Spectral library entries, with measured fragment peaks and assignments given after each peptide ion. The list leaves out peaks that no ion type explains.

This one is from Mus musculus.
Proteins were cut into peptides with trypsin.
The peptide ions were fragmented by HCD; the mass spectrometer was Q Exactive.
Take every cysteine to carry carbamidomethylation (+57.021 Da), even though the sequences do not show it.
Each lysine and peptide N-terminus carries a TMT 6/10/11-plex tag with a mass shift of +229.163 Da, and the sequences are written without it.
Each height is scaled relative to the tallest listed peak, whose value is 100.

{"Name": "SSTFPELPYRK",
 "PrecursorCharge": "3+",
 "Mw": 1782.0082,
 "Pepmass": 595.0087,
 "mzs": [1131.669, 991.527, 878.444, 850.449, 792.492, 775.465, 678.412, 652.349, 624.354, 566.339, 515.350, 505.281, 453.291, 404.233, 396.749, 388.236, 376.275, 317.201, 230.170, 227.102, 120.081],
 "intensities": [22, 8, 41, 13, 10, 34, 14, 49, 15, 14, 7, 27, 65, 9, 11, 20, 26, 11, 100, 19, 23],
 "annotation": ["y7", "b7", "b6", "a6", "y4", "y4-NH3", "y3-NH3", "b4", "a4", "y7++", "y2-NH3", "b3", "y5++", "b2", "y4++", "y4-NH3++", "y1", "b1", "cleaved tag", "int(PE)", "Imm-F"]}
Est. probability: 99%

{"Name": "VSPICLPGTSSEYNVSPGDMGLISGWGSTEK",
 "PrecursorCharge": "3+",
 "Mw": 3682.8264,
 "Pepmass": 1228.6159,
 "mzs": [1764.881, 1763.879, 1363.738, 1193.633, 1154.640, 1080.549, 993.517, 936.495, 899.519, 871.524, 786.435, 758.441, 750.417, 693.396, 626.405, 606.364, 598.411, 571.252, 559.234, 505.317, 458.169, 416.269, 376.275, 357.139, 329.237, 301.243, 278.113, 270.107, 256.128, 238.118, 230.169, 155.081, 136.075],
 "intensities": [13, 10, 10, 21, 10, 65, 38, 18, 100, 29, 77, 16, 64, 20, 34, 21, 11, 19, 11, 22, 13, 43, 54, 14, 32, 11, 15, 65, 15, 10, 56, 11, 24],
 "annotation": ["y15 13C", "y15", "y11", "y9", "b9", "y8", "y7", "y6", "b6", "a6", "b5", "a5", "y5", "y4", "b4", "y3", "a4", "int(PGDMGL)", "int(PGTSSE)", "y2", "int(PGDMG)", "b2", "y1", "int(SPGD)", "b1", "a1", "int(YN)", "int(PGD)", "int(PGT)", "int(PGT-H2O)", "cleaved tag", "int(PG)", "Imm-Y"]}
Est. probability: 99%

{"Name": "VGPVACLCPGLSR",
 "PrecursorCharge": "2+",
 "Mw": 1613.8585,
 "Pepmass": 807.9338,
 "mzs": [1286.633, 1229.611, 1086.563, 1033.486, 962.452, 926.532, 813.448, 653.417, 582.380, 554.385, 529.308, 512.282, 386.259, 329.238, 301.243, 232.075, 230.170, 204.079, 175.119, 155.081, 133.043],
 "intensities": [45, 15, 10, 11, 7, 9, 12, 9, 9, 7, 13, 8, 16, 31, 33, 11, 100, 7, 19, 12, 20],
 "annotation": ["y12", "y11", "b8", "y9", "y8", "b7", "b6", "b5", "b4", "a4", "y5", "y5-NH3", "b2", "b1", "a1", "int(AC)", "cleaved tag", "int(AC-CO)", "y1", "int(GP)", "Imm-C(cam)"]}
Est. probability: 99%

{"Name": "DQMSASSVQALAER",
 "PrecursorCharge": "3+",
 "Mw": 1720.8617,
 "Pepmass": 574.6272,
 "mzs": [960.509, 936.428, 918.417, 873.478, 849.396, 831.386, 786.446, 762.364, 691.327, 687.377, 673.317, 670.351, 669.367, 604.295, 576.301, 559.319, 488.282, 473.255, 445.260, 375.198, 358.171, 345.197, 335.187, 304.161, 230.170, 201.087, 200.103, 185.128, 175.119, 158.092, 104.053, 101.071],
 "intensities": [19, 21, 52, 18, 24, 26, 21, 41, 68, 100, 55, 37, 16, 71, 19, 81, 48, 99, 17, 42, 18, 34, 20, 17, 53, 17, 19, 15, 90, 15, 47, 19],
 "annotation": ["y9", "b7", "b7-H2O", "y8", "b6", "b6-H2O", "y7", "b5", "b4", "y6", "b4-H2O", "y6-NH3", "y6-H2O", "b3", "a3", "y5", "y4", "b2", "a2", "y3", "y3-NH3", "b1", "y6-H2O++", "y2", "cleaved tag", "int(AE)", "int(QA)", "int(AL)", "y1", "y1-NH3", "Imm-M", "Imm-Q"]}
Est. probability: 99%